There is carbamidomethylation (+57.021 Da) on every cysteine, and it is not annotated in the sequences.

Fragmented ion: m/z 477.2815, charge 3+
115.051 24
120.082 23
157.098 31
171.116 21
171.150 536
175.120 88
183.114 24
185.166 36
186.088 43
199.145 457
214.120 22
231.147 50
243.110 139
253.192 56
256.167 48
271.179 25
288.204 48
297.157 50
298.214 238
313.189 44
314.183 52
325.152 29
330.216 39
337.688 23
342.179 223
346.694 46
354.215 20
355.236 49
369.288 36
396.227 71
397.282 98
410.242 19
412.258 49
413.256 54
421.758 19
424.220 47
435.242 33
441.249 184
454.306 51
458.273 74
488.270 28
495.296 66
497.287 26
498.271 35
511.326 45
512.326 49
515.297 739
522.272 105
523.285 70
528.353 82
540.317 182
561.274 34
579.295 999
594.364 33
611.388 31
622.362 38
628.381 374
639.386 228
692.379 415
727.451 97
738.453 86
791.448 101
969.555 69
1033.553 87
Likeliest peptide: VVVVGGQVIGSM(ox)LR
Match confidence: 0.99
Theoretical neutral mass: 1428.8123 Da | Bonds covered: 12 of 13 | Protein's organism: Homo sapiens | Residues the ladder does not order: none
Identified fragments: 115.051 = int. GG | 157.098 = int. VG | 171.150 = a2 | 175.120 = y1 | 186.088 = int. GQ | 199.145 = b2 | 214.120 = int. VGG | 243.110 = int. GGQ | 256.167 = int. VVG | 271.179 = y2-NH3 | 288.204 = y2 | 298.214 = b3 | 313.189 = int. VVGG | 337.688 = y6-H2O++ | 342.179 = int. VGGQ | 346.694 = y6++ | 355.236 = int. VVVG | 369.288 = a4 | 396.227 = y7++ | 397.282 = b4 | 435.242 = y3 | 454.306 = b5 | 458.273 = y4-CH4SO | 511.326 = b6 | 515.297 = y5-CH4SO | 522.272 = y4 | 579.295 = y5 | 611.388 = a7 | 622.362 = b7-NH3 | 628.381 = y6-CH4SO | 639.386 = b7 | 692.379 = y6 | 727.451 = y7-CH4SO | 738.453 = b8 | 791.448 = y7 | 969.555 = y10-CH4SO | 1033.553 = y10

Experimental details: The sample derives from Homo sapiens. Cleavage enzyme: trypsin. Method used for fragmentation: HCD.